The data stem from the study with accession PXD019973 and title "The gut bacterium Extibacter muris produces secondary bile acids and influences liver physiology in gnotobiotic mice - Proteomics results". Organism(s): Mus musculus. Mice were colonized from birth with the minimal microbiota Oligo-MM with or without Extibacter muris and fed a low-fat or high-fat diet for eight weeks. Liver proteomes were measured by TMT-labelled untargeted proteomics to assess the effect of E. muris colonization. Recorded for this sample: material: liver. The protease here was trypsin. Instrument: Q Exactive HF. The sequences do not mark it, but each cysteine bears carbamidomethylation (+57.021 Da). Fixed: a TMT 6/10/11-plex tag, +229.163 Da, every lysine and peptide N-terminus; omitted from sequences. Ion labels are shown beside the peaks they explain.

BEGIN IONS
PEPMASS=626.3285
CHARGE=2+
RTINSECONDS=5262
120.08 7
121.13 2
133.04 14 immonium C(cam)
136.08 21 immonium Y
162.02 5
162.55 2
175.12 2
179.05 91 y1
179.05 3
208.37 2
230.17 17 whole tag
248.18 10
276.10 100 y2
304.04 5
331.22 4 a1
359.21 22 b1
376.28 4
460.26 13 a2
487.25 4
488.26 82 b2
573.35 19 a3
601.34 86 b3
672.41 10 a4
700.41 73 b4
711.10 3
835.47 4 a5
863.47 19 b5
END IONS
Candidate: EEIVYLPC - 99%
Formula: C54[13C]4H91N10[15N]O17S
Theoretical neutral mass: 1250.6420 Da
Bonds covered: 7 of 7
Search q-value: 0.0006
Observed mass: 1250.642 Da
Cleavage: one end was not made by the enzyme